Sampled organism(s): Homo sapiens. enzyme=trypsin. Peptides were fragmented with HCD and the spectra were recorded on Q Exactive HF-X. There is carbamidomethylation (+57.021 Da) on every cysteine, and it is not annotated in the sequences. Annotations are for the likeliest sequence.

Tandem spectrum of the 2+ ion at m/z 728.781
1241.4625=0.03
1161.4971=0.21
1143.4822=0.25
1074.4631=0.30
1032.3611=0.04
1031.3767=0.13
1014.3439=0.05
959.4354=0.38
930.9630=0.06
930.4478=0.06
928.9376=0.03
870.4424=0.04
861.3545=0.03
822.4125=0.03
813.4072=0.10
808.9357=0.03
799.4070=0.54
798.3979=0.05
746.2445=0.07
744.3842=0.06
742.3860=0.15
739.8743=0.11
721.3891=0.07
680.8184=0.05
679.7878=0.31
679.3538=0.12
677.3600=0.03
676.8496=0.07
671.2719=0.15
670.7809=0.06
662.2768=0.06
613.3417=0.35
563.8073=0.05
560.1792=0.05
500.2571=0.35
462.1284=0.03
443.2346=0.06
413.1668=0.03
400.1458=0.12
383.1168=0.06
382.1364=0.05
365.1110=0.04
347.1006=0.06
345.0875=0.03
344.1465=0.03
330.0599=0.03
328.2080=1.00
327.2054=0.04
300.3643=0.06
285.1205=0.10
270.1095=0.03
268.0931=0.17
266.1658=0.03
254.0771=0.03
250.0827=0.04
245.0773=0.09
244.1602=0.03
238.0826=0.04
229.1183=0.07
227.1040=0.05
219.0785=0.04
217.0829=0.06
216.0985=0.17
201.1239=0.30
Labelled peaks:
m/z 328.2080: y2
m/z 443.2346: y3
m/z 500.2571: y4
m/z 613.3417: y5
m/z 742.3860: y6
m/z 799.4070: y7
m/z 959.4354: y8
m/z 1074.4631: y9
m/z 1241.4625: y10
m/z 216.0985: b2
m/z 1143.4822: y10-H3PO4
m/z 285.1205: b3-H3PO4
m/z 400.1458: b4-H3PO4
m/z 560.1792: b5-H3PO4
m/z 746.2445: b7-H3PO4
m/z 1031.3767: b10-H3PO4
m/z 679.7878: precursor-H3PO4(2+)
m/z 347.1006: int(CGE)
m/z 462.1284: int(DCGE)
Interpretation: SQS[Phospho]DCGELGDFR[Label:13C(6)], probability 0.80 or S[Phospho]QSDCGELGDFR[Label:13C(6)], probability 0.15
The fragments leave the site open.
Species: Homo sapiens
Measured neutral mass: 1455.547 Da